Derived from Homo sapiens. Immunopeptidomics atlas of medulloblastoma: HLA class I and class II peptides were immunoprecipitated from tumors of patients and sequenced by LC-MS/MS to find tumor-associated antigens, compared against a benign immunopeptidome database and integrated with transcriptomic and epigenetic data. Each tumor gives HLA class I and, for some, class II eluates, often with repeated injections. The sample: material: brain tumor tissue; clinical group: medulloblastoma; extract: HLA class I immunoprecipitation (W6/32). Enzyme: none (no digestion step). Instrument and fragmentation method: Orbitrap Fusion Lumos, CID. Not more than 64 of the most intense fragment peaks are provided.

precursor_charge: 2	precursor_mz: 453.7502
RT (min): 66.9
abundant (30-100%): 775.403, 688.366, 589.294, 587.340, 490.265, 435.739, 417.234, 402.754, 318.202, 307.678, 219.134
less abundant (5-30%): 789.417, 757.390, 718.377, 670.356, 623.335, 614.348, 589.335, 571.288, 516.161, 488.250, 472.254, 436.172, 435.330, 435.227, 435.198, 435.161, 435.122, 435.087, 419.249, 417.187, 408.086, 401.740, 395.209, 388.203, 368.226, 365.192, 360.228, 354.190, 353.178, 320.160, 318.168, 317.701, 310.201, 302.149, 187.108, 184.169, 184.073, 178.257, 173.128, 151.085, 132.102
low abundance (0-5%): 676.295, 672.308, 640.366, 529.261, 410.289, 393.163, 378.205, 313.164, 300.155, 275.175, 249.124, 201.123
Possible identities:
#1 FTAPATVSL (confidence 98%)
Mods: none
Calculated mass: 905.4858 Da
Protein match: Transmembrane and ubiquitin-like domain-containing protein 2 (TMUB2, Q71RG4)
Position in protein: 296-304
Protein's organism: Homo sapiens
Neutral mass: 905.486 Da
Peak assignments: 132.102 y(1)+ | 219.134 y(2)+ | 318.202 y(3)+ | 419.249 y(4)+ | 587.340 y(6)+ | 249.124 b(2)+ | 320.160 b(3)+ | 488.250 b(5)+ | 589.294 b(6)+ | 688.366 b(7)+ | 775.403 b(8)+ | 201.123 y(2)-H2O+ | 640.366 y(7)-H2O+ | 302.149 b(3)-H2O+ | 571.288 b(6)-H2O+ | 670.356 b(7)-H2O+ | 757.390 b(8)-H2O+ | 187.108 int(VS)